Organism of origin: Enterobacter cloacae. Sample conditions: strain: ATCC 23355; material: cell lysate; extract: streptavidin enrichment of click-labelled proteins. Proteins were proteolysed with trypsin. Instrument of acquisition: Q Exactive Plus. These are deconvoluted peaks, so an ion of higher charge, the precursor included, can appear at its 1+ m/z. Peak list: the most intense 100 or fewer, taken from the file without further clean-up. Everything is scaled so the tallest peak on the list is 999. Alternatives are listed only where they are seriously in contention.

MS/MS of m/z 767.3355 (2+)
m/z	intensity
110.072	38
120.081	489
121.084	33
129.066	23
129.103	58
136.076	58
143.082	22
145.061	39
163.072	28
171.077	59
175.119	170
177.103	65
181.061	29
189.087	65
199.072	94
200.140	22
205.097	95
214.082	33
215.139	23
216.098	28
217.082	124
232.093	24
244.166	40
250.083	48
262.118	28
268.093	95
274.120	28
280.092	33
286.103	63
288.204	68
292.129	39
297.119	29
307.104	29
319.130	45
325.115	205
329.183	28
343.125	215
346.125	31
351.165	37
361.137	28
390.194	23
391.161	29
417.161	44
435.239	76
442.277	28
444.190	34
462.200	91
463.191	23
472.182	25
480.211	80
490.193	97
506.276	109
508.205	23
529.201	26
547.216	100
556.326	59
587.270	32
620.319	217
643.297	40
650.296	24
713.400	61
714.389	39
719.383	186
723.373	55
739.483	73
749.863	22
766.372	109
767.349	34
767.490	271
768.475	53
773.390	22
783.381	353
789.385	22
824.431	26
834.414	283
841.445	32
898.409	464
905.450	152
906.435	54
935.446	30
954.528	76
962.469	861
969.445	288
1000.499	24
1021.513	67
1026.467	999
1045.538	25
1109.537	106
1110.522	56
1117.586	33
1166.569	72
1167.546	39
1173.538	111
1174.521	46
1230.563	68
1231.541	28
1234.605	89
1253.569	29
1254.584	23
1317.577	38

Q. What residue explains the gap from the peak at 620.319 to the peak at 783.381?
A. Between the peaks lies a gap of 163.062, matching tyrosine (Y), for which the residue mass is 163.063.

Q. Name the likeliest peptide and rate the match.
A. ESSGFGADYNAM[+15.9949]IR - 99%

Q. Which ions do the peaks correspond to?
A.
* 175.12 = y1+
* 288.20 = y2+
* 435.24 = y3+
* 506.28 = y4+
* 620.32 = y5+
* 783.38 = y6+
* 898.41 = y7+
* 969.45 = y8+
* 1026.47 = y9+
* 1173.54 = y10+
* 587.27 = y10++
* 1230.56 = y11+
* 1317.58 = y12+
* 217.08 = b2+
* 361.14 = b4+
* 508.21 = b5+
* 442.28 = y4-CH4SO+
* 719.38 = y6-CH4SO+
* 834.41 = y7-CH4SO+
* 905.45 = y8-CH4SO+
* 962.47 = y9-CH4SO+
* 1109.54 = y10-CH4SO+
* 650.30 = y12-H2O++
* 199.07 = b2-H2O+
* 286.10 = b3-H2O+
* 343.13 = b4-H2O+
* 490.19 = b5-H2O+
* 547.22 = b6-H2O+
* 189.09 = a2+
* 480.21 = a5+
* 129.07 = int. GA
* 145.06 = int. SG
* 177.10 = int. GF-CO
* 205.10 = int. GF
* 214.08 = int. SSG-H2O
* 232.09 = int. SSG
* 262.12 = int. GFG
* 274.12 = int. SGF-H2O
* 292.13 = int. SGF
* 391.16 = int. FGAD
* 120.08 = imm F
* 136.08 = imm Y
* 121.08 = imm F M+1

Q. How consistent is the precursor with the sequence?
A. theoretical_mz=767.3356; error=-0.1 ppm.

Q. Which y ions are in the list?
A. y1, y2, y3, y4, y5, y6, y7, y8, y9, y10, y11 and y12.